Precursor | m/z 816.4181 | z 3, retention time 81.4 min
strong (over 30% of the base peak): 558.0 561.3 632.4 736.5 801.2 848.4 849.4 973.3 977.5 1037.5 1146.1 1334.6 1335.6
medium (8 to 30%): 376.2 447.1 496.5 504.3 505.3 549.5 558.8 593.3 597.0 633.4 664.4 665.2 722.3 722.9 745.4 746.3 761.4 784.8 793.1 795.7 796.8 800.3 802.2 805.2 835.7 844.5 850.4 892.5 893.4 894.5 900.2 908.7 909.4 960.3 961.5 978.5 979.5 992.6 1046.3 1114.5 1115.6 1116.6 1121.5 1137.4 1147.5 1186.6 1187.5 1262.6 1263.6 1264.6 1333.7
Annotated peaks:
y1	376.2
y2	504.3
y7(2+)	558.0
y8(2+)	593.3
y3	632.4
y3 M+1	633.4
y10(2+)	664.4
b4	745.4
y4	761.4
b12(2+)	800.3
y5	848.4
b5	892.5
b14(2+)	908.7
y6	977.5
y6 M+1	978.5
y7	1114.5
b9	1262.6
b10	1333.7
Peptide candidates:
  (+229.16)-QC(+57.02)VQFVEAAAHESEQQK(+229.16) (confident)
Modified residues: a TMT 6/10/11-plex tag on the N-terminus, carbamidomethylation on C2 and a TMT 6/10/11-plex tag on K17
Formula: C99[13C]8H169N27[15N]2O34S
Taxon: Homo sapiens
Precursor neutral mass: 2446.232 Da

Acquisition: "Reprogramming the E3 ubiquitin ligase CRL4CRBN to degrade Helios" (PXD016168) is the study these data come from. Sample origin: Homo sapiens. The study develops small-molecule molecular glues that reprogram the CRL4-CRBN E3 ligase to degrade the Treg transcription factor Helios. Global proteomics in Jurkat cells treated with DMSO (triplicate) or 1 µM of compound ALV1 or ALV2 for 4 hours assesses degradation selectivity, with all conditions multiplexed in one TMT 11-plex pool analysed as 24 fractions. The sample: run type: fraction series; strain: Jurkat; material: cells; health: T-cell acute lymphoblastic leukemia cell line; time: 4 hours; tmt channels: vehicle (DMSO) x3, ALV1 1 µM, ALV2 1 µM; fraction: 5. The sample was digested using trypsin. Instrument and fragmentation method: Orbitrap Fusion Lumos, CID. Fragment masses are of low resolution, good to about 0.5 m/z.